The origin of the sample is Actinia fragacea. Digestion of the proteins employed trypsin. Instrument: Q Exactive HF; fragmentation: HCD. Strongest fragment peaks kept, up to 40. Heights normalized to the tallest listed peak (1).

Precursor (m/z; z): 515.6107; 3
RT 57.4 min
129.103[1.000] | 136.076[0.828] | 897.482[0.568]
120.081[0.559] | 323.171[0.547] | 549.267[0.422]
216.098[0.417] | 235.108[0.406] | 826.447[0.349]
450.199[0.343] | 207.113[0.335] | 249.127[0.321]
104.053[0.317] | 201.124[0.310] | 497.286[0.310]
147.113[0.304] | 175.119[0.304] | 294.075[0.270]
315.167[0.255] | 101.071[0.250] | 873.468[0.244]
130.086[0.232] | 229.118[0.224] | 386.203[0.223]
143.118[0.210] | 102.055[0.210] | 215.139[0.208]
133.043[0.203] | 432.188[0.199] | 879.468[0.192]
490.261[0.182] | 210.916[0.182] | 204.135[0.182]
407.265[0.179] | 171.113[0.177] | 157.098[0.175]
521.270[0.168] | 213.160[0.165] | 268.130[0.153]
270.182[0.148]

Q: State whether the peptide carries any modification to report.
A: Negative.

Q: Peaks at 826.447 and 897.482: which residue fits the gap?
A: The gap comes to 71.035. The residue that fits is alanine (A), residue mass 71.037.

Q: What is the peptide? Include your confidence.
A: YASQVVAGTNFFIK [secure]

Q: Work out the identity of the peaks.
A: y1-H2O at 129.103; Y immonium at 136.076; y8 at 897.482; F immonium at 120.081; b5 at 549.267; int(SQ) at 216.098; b2 at 235.108; y7 at 826.447; b4 at 450.199; a2 at 207.113; y1 at 147.113; int(SQV) at 315.167; Q immonium at 101.071; y1-NH3 at 130.086; int(ASQV) at 386.203; int(VA-CO) at 143.118; b4-H2O at 432.188; y8-H2O at 879.468; y9-NH3²⁺ at 490.261; y3²⁺ at 204.135; y3 at 407.265; int(VA) at 171.113; a5 at 521.270; int(VVA) at 270.182

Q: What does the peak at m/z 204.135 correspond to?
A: m/z 204.135 is identified as y3²⁺, representing the last 3 residues (FIK), charge 2+.

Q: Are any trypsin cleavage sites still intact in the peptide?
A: No.

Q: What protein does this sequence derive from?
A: Cystatin-B-like (LOC116289937, A0A6P8HAV4, Actinia tenebrosa), residues 43 to 56.

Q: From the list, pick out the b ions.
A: b2, b4 and b5.